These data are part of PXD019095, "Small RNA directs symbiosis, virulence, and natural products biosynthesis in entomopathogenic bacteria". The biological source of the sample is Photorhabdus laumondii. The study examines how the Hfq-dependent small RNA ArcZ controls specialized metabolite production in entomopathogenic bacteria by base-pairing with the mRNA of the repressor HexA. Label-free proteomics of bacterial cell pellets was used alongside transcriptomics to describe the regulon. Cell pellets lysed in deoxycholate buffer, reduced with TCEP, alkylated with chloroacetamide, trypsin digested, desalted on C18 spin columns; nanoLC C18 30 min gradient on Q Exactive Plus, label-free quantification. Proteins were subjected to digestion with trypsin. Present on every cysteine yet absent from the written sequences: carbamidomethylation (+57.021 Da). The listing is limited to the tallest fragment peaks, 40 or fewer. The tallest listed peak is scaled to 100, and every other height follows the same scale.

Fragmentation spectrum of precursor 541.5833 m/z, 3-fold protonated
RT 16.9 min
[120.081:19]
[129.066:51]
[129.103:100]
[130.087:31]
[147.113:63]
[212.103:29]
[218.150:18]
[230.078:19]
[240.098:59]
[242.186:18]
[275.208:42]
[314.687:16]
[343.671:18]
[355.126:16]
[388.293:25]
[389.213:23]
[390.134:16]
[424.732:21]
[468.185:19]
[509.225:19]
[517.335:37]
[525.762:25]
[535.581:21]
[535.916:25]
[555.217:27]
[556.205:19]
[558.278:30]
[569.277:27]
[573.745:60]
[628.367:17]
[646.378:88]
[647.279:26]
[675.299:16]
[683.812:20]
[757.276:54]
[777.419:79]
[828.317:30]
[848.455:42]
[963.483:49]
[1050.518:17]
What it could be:
#1 QQDNSSDAMEEIKK | 99%
Mods: none; Chemical formula: C64H107N19O28S; Monoisotopic mass: 1621.7254 Da; Precursor error: +1.7 ppm; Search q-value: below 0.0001; Source protein: ATP-dependent Clp protease ATP-binding subunit ClpA (clpA, A0A6L9JI04); Location: 620-633; Order taken from the database: D3-N4
Peak assignments:
129.103,y1-H2O
646.378,y5
777.419,y6
147.113,y1
240.098,b2-NH3
757.276,b7-H2O
963.483,y8
275.208,y2
848.455,y7
517.335,y4
130.087,y1-NH3
828.317,b8-H2O
569.277,y10++
555.217,b5-H2O
525.762,y9++
535.916,precursor-H2O+++ iso1
388.293,y3
389.213,y6++
424.732,y7++
535.581,precursor-H2O+++
683.812,y12++
230.078,int. DN
468.185,b4-H2O
556.205,b5-NH3
242.186,int. IK
1050.518,y9
628.367,y5-H2O
355.126,b3-NH3
390.134,int. MEE
314.687,y5-H2O++
675.299,y12-NH3++